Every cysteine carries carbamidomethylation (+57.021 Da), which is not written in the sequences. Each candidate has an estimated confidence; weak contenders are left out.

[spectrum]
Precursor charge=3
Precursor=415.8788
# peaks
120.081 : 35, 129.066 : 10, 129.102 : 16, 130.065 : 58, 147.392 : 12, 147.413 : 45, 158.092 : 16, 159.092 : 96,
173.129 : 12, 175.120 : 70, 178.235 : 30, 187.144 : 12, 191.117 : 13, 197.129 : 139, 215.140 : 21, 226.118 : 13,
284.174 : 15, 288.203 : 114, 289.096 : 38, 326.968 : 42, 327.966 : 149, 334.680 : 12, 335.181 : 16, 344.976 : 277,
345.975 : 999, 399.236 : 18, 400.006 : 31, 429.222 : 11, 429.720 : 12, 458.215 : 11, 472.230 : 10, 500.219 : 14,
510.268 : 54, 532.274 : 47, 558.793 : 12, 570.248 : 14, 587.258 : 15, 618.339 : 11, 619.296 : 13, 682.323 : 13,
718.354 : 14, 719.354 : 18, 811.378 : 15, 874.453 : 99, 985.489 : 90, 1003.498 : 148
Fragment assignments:
175.120 → y_1
288.203 → y_2
532.274 → y_4
718.354 → y_5
874.453 → y_6
1003.498 → y_7
558.793 → y_8++
158.092 → y_1-NH3
399.236 → y_3-H2O
429.222 → y_6-NH3++
985.489 → y_7-H2O
510.268 → b_4-H2O
811.378 → b_6-H2O
215.140 → a_2
458.215 → int(RWD)
472.230 → int(ERW)
587.258 → int(ERWD)
159.092 → immonium W
429.720 → y_6-NH3++ isotope
Best match: ELERWDELR
ID confidence: almost certain, 99%
Theoretical neutral mass: 1244.6149 Da; Precursor mass error: -0.3 ppm; Intensity explained: 30%; Bonds covered: 7 of 8; Residues the ladder does not order: D6-E7

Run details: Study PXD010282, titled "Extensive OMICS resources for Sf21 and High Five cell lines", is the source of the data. Organisms in this study: Spodoptera frugiperda and Trichoplusia ni. Sample conditions: strain: High Five; material: cells; extract: tryptic peptides, high pH reversed-phase prefractionated; method: MaxQuant Andromeda peak list, HCD FTMS. Peptides were generated by digestion with trypsin. Processing: isotope clusters collapsed and converted to charge 1; other peaks left as measured.